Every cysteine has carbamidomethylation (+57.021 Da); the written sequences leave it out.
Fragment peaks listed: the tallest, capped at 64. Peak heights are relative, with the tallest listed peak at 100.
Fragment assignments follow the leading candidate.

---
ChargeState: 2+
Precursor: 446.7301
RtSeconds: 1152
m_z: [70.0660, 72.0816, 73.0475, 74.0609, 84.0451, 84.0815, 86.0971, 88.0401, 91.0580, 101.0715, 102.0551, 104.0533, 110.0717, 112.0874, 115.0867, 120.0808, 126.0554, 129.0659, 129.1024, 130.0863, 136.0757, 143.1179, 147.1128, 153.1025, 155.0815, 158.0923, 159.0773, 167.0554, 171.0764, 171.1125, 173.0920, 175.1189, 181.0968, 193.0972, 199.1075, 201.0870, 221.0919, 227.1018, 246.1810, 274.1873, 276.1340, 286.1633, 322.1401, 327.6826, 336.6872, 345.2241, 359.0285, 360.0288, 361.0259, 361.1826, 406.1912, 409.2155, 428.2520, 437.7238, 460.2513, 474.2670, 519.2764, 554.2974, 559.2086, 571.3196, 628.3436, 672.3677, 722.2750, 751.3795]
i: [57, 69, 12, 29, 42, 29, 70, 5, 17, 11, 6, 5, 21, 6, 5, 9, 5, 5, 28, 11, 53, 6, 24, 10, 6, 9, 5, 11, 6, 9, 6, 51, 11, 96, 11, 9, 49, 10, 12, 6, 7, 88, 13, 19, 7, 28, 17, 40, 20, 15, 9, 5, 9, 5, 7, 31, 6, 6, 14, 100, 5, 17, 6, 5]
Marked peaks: 70.0660 (P immonium), 72.0816 (V immonium), 74.0609 (T immonium), 84.0451 (E-H2O immonium), 102.0551 (E immonium), 112.0874 (R-NH3 immonium), 136.0757 (Y immonium), 143.1179 (internal-AV-CO), 158.0923 (y1-NH3), 171.1125 (internal-AV), 173.0920 (internal-EA-CO), 175.1189 (y1), 181.0968 (internal-TP-H2O), 193.0972 (a2), 199.1075 (internal-TP), 201.0870 (internal-EA), 221.0919 (b2), 227.1018 (internal-PE), 274.1873 (y2), 286.1633 (y5(2+)), 322.1401 (b3), 327.6826 (y6-H2O(2+)), 336.6872 (y6(2+)), 345.2241 (y3), 409.2155 (y7-H2O(2+)), 437.7238 (precursor-H2O(2+)), 474.2670 (y4), 554.2974 (y5-NH3), 571.3196 (y5), 672.3677 (y6)
Possible peptides: {"GYTPEAVR": 0.99}
Modifications: none
Molecular formula: C39H61N11O13
Monoisotopic mass: 891.4450 Da
Error: +0.7 ppm
Explained intensity: 65%
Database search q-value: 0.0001
From protein: Peptidase, M16 (Pitrilysin) family (MXAN_1624, Q1DBU7)
Precursor neutral mass: 891.446 Da
Order not fixed by the main ion series: G1-Y2

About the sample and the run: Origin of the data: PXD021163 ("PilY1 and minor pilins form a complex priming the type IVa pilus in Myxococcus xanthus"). Sample organism: Myxococcus xanthus DK 1622. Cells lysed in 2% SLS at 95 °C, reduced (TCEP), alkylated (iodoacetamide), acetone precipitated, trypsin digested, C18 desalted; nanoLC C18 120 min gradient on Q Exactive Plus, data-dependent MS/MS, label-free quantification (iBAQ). Sample conditions: strain: DK1622 derivative. Enzymatic digestion was performed using trypsin.